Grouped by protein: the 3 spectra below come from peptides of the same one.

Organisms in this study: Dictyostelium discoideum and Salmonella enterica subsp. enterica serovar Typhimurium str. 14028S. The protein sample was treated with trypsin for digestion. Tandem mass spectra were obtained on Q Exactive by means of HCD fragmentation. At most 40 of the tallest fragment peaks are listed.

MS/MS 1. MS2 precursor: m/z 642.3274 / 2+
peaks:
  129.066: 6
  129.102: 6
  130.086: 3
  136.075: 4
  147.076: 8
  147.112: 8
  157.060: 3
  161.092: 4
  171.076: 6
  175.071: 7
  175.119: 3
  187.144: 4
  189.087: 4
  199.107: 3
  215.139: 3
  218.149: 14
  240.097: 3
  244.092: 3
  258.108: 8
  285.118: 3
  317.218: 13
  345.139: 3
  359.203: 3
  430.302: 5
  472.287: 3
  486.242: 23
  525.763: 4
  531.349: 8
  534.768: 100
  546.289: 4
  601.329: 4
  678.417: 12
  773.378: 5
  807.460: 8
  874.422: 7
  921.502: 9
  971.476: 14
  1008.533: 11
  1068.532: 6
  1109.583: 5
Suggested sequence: SSTSNEFTIVAK
Estimated confidence: 0.99
Alternatives: none
Fragment annotation:
147.112,y1
218.149,y2
317.218,y3
430.302,y4
531.349,y5
678.417,y6
807.460,y7
921.502,y8
1008.533,y9
1109.583,y10
175.071,b2
129.102,y1-H2O
130.086,y1-NH3
546.289,y10-H2O++
157.060,b2-H2O
258.108,b3-H2O
345.139,b4-H2O
147.076,a2
Probably co-isolated: LTPPTGDELPSR (2+, m/z 641.84): y1 175.119, b2 215.139, y3 359.203, y4 472.287, y5 601.329, y7 773.378, y8 874.422, y9 971.476, y10 1068.532

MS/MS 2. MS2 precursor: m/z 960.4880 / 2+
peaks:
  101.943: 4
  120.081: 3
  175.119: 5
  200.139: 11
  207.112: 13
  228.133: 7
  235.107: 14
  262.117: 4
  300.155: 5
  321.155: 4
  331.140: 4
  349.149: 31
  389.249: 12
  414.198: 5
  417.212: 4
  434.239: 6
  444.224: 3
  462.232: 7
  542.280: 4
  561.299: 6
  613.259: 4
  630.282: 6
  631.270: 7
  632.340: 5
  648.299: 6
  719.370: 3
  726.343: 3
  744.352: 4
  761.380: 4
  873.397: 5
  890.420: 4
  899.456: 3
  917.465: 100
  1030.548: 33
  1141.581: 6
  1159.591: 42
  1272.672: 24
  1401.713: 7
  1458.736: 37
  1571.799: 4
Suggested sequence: SFNIGEIELPTSAGDTIR
Estimated confidence: 0.99
Alternatives: none
Fragment annotation:
175.119,y1
389.249,y3
561.299,y5
632.340,y6
719.370,y7
917.465,y9
1030.548,y10
1159.591,y11
1272.672,y12
1401.713,y13
1458.736,y14
235.107,b2
349.149,b3
462.232,b4
648.299,b6
761.380,b7
890.420,b8
899.456,y9-H2O
1141.581,y11-H2O
331.140,b3-H2O
444.224,b4-H2O
630.282,b6-H2O
631.270,b6-NH3
744.352,b7-NH3
873.397,b8-NH3
207.112,a2
321.155,a3
434.239,a4
200.139,NI-CO internal
228.133,NI internal
262.117,FN internal
300.155,IGE internal
414.198,NIGE internal
120.081,imm(F)

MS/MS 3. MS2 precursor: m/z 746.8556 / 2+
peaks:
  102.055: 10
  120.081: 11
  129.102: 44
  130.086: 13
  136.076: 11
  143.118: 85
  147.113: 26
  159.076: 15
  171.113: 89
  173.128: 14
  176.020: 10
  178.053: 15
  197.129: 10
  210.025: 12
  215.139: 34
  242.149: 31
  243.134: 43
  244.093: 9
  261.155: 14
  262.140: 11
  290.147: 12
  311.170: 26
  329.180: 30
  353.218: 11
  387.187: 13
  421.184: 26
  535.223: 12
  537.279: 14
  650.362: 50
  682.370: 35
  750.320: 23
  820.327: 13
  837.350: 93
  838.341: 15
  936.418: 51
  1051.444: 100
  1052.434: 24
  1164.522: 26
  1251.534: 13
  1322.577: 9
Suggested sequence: GIASLDVSNTNC[Carbamidomethyl]NK
Estimated confidence: 0.99
Alternatives: none
Fragment annotation:
147.113,y1
261.155,y2
421.184,y3
535.223,y4
750.320,y6
837.350,y7
936.418,y8
1051.444,y9
1164.522,y10
1322.577,y12
171.113,b2
242.149,b3
329.180,b4
129.102,y1-H2O
130.086,y1-NH3
820.327,y7-NH3
311.170,b4-H2O
143.118,a2
159.076,AS internal
387.187,ASLD internal

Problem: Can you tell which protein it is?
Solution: Protein CARMIL (carmil, Q95VZ3, Dictyostelium discoideum).

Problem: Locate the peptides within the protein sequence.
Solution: SSTSNEFTIVAK (77-88), SFNIGEIELPTSAGDTIR (184-201), GIASLDVSNTNCNK (299-312).

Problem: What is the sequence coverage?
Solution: Covered residues: 44/1050 (4%).